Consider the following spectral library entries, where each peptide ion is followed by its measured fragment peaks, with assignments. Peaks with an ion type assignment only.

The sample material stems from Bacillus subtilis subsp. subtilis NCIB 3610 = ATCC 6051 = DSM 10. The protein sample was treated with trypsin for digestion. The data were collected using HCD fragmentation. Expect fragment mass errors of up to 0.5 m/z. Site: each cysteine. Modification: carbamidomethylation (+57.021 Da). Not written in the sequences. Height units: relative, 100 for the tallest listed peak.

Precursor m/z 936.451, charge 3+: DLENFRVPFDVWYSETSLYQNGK
1) 201.17 ... 45 "a(2)"
2) 204.15 ... 19 "y(2)"
3) 229.14 ... 20 "b(2)"
4) 300.12 ... 14 "y(3)-H2O"
5) 318.22 ... 65 "y(3)"
6) 358.11 ... 13 "b(3)"
7) 446.21 ... 45 "y(4)"
8) 447.27 ... 11 "y(4) iso1"
9) 609.27 ... 100 "y(5)"
10) 610.31 ... 17 "y(5) iso1"
11) 645.18 ... 14 "y(11)(2+)"
12) 667.08 ... 34 "b(11)(2+)"
13) 722.24 ... 33 "y(6)"
14) 723.40 ... 16 "y(6) iso1"
15) 760.12 ... 52 "b(12)(2+)"
16) 775.26 ... 32 "b(6)"
17) 809.31 ... 52 "y(7)"
18) 810.34 ... 18 "y(7) iso1"
19) 874.42 ... 49 "b(7)"
20) 875.43 ... 23 "b(7) iso1"
21) 910.32 ... 51 "y(8)"
22) 911.35 ... 25 "y(8) iso1"
23) 1039.46 ... 24 "y(9)"
24) 1040.40 ... 10 "y(9) iso1"
25) 1126.56 ... 71 "y(10)"
26) 1127.59 ... 40 "y(10) iso1"
Certainty: 0.99

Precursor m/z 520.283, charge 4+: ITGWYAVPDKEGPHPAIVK
1) 215.15 ... 11 "b(2)"
2) 244.17 ... 22 "a(3)"
3) 246.28 ... 9 "y(2)"
4) 359.22 ... 3 "y(3)"
5) 527.24 ... 17 "y(5)"
6) 528.30 ... 5 "y(5) iso1"
7) 538.65 ... 15 "y(10)(2+)"
8) 644.70 ... 100 "y(12)(2+) or b(18)(3+)"
9) 693.66 ... 9 "y(13)(2+)"
10) 761.28 ... 9 "y(7)"
11) 811.39 ... 27 "y(15)(2+)"
12) 818.46 ... 8 "y(8)"
13) 819.47 ... 4 "y(8) iso1"
14) 947.47 ... 5 "y(9)"
15) 948.39 ... 3 "y(9) iso1"
16) 1075.60 ... 2 "y(10)"
Certainty: 0.99

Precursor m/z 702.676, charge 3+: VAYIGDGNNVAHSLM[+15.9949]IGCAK
1) 218.10 ... 29 "y(2)"
2) 334.20 ... 71 "b(3)"
3) 378.18 ... 14 "y(3)"
4) 435.18 ... 38 "y(4)"
5) 548.29 ... 21 "y(5)"
6) 552.18 ... 12 "y(10)(2+)"
7) 601.86 ... 18 "y(11)(2+)"
8) 744.46 ... 56 "y(14)(2+)"
9) 830.38 ... 100 "y(16)(2+)"
10) 887.30 ... 37 "y(17)(2+)"
11) 895.29 ... 16 "y(8)"
12) 1032.40 ... 25 "y(9)"
13) 1103.42 ... 34 "y(10)"
Certainty: 0.99

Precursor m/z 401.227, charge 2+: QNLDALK
1) 225.25 ... 16 "b(2)-H2O"
2) 243.35 ... 58 "b(2)"
3) 260.45 ... 38 "y(2)"
4) 331.45 ... 70 "y(3)"
5) 338.24 ... 10 "b(3)-H2O"
6) 339.26 ... 29 "b(3)-NH3"
7) 392.40 ... 100 "p-H2O(2+)"
8) 428.32 ... 10 "y(4)-H2O"
9) 446.24 ... 76 "y(4)"
10) 447.33 ... 6 "y(4) iso1"
11) 453.23 ... 44 "b(4)-H2O"
12) 524.24 ... 60 "b(5)-H2O"
13) 525.24 ... 13 "b(5)-H2O iso1"
14) 559.31 ... 49 "y(5)"
15) 560.36 ... 6 "y(5) iso1"
16) 637.27 ... 16 "b(6)-H2O"
17) 673.28 ... 26 "y(6)"
18) 674.40 ... 4 "y(6) iso1"
Certainty: 0.99

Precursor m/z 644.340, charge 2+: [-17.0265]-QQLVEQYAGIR
1) 240.11 ... 39 "b(2)"
2) 325.19 ... 29 "a(3)"
3) 327.21 ... 10 "y(3)-H2O"
4) 345.22 ... 27 "y(3)"
5) 353.14 ... 100 "b(3)"
6) 399.15 ... 6 "y(4)-NH3"
7) 416.22 ... 23 "y(4)"
8) 424.17 ... 16 "a(4)"
9) 452.16 ... 20 "b(4)"
10) 453.12 ... 6 "b(4) iso1"
11) 579.28 ... 25 "y(5)"
12) 707.29 ... 35 "y(6)"
13) 708.25 ... 8 "y(6) iso1"
14) 836.36 ... 90 "y(7)"
15) 837.29 ... 30 "y(7) iso1"
16) 935.45 ... 21 "y(8)"
17) 936.44 ... 8 "y(8) iso1"
Certainty: 0.99